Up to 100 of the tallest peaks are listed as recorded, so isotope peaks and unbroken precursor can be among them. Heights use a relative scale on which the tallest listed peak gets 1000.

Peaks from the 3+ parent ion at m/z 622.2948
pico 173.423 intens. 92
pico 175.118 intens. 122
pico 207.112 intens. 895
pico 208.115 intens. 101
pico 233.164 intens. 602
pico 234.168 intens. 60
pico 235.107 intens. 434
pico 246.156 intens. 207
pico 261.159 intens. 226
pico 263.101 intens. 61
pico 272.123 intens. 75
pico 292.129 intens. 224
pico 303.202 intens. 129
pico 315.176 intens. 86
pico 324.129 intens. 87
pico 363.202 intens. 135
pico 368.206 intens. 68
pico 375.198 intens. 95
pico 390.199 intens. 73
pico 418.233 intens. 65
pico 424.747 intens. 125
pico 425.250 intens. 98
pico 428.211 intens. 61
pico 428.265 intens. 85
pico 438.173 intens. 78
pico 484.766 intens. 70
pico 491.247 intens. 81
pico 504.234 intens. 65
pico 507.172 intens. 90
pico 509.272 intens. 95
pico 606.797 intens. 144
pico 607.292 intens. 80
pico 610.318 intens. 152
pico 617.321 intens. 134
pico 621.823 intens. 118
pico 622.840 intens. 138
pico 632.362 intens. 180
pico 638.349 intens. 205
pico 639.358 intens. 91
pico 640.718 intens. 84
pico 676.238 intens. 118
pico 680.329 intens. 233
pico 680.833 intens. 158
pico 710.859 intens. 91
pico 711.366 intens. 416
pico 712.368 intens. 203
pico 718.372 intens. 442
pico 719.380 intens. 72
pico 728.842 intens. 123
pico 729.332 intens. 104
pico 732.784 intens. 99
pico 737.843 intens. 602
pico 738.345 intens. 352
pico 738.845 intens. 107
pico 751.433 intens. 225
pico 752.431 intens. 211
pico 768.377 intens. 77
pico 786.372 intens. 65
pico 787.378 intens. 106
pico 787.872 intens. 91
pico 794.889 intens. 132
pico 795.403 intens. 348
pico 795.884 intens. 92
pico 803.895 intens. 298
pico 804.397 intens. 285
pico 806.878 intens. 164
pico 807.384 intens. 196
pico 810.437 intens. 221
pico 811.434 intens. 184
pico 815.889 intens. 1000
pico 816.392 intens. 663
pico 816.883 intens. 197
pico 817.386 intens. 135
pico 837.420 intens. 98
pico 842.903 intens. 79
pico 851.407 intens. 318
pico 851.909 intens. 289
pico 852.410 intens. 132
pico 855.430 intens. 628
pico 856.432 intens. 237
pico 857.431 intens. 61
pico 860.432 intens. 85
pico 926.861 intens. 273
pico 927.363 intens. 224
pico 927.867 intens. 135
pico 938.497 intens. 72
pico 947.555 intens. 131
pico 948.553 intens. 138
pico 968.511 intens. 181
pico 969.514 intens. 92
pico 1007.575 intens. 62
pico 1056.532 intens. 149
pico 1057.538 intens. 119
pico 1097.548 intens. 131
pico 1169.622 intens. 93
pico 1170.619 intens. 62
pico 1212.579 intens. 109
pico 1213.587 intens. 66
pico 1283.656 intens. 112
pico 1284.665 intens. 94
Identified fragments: {"175.118": "y1", "246.156": "y2", "375.198": "y3", "617.321": "y5", "718.372": "y6", "855.430": "y7", "968.511": "y8", "484.766": "y8(2+)", "1097.548": "y9", "1212.579": "y10", "606.797": "y10(2+)", "680.329": "y11(2+)", "737.843": "y12(2+)", "787.378": "y13(2+)", "815.889": "y14(2+)", "851.407": "y15(2+)", "235.107": "b2", "292.129": "b3", "837.420": "y7-18", "728.842": "y12-18(2+)", "729.332": "y12-17(2+)", "806.878": "y14-18(2+)", "207.112": "a2", "263.101": "DF internal", "272.123": "GVD internal", "507.172": "DFDE internal", "208.115": "a2+i", "680.833": "y11(2+)+i", "719.380": "y6+i", "738.345": "y12(2+)+i", "738.845": "y12(2+)+2i", "787.872": "y13(2+)+i", "807.384": "y14-18(2+)+i", "816.392": "y14(2+)+i", "851.909": "y15(2+)+i", "852.410": "y15(2+)+2i", "856.432": "y7+i", "857.431": "y7+2i", "969.514": "y8+i", "1213.587": "y10+i"}
Matches:
#1 YAGVDFDEIHTLEEAR (firm, 99%)
PTMs: none
Calculated monoisotopic mass: 1863.8639 Da
Precursor mass error: -0.7 ppm
Share of listed intensity explained: 52%
Cleavages seen: 14 of 15
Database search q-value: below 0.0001
Source protein: Lysine--tRNA ligase (lysS, A0ABV2FU65)
Species: Enterocloster citroniae
Residues the ladder does not order: L12-E13
Another precursor seems to contribute: FIADHNINFYTIDGVK [z=3] - b2 261.159, y3 303.202, y6 632.362, y9 1056.532, y10 1169.622, y11 1283.656

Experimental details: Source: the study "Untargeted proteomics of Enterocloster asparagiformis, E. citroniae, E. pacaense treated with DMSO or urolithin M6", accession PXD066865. The sample: material: cell lysate; treatment: vehicle (DMSO); time: 4 h. The protein sample was treated with trypsin for digestion. Acquired on Orbitrap Fusion.